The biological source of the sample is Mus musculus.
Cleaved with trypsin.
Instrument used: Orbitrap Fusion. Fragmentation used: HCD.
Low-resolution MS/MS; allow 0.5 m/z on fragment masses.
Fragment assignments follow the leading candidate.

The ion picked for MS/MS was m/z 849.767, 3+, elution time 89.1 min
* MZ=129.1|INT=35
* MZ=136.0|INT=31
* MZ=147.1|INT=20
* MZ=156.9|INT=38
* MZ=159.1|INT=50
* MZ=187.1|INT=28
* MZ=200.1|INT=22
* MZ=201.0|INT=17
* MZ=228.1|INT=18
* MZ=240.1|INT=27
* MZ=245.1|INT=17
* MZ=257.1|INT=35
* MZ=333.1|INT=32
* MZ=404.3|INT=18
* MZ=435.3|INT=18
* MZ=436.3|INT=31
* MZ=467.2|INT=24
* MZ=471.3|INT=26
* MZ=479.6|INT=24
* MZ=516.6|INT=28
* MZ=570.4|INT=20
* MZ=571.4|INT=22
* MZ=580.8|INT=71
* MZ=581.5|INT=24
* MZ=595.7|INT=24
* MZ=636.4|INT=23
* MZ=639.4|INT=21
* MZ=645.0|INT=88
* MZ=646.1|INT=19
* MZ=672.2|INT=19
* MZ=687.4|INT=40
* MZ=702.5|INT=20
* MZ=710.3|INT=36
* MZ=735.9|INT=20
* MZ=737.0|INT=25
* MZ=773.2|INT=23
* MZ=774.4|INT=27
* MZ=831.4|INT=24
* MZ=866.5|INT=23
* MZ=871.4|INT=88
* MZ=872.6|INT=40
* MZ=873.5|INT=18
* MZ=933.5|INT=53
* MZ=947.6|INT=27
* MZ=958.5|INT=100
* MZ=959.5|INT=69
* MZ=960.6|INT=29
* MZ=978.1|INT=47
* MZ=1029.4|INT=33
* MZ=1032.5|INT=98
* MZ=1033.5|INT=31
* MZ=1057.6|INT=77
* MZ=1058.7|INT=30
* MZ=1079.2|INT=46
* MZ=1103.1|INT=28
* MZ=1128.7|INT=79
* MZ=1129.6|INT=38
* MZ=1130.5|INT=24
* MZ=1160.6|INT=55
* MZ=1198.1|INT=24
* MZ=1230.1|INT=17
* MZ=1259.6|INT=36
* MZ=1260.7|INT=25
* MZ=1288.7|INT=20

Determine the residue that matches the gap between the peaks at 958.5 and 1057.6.
Observed difference: 99.1. Matching residue: valine (V). Residue mass: 99.1.

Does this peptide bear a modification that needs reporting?
None.

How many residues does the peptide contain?
A total of 22 residues.

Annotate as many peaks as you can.
147.1	y1 +K
333.1	y2 +W
687.4	y6
774.4	y7 +S
871.4	y8 +P
436.3	y8++
958.5	y9 +S
1057.6	y10 +V
1128.7	y11 +A
1259.6	y12 +M
471.3	b3 +WQR
933.5	b7
467.2	b7++
1032.5	b8 +V
1160.6	b9 +Q
580.8	b9++
1288.7	b10 +Q
645.0	b10++
710.3	b11++ +M
129.1	y1-H2O
737.0	b12-H2O++
159.1	W immonium
872.6	y8 iso1
1033.5	b8 iso1
1058.7	y10 iso1
1129.6	y11 iso1
1260.7	y12 iso1

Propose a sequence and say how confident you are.
1. WQRFEDAVQQMAVSPSGALLWK 0.99

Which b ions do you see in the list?
b3, b7, b8, b9, b10 and b11.

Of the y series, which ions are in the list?
y1, y2, y6, y7, y8, y9, y10, y11 and y12.

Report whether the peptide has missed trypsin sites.
n = 1; after R3.

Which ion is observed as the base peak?
m/z 958.5 = y9; the last 9 residues (SPSGALLWK), charge 1+.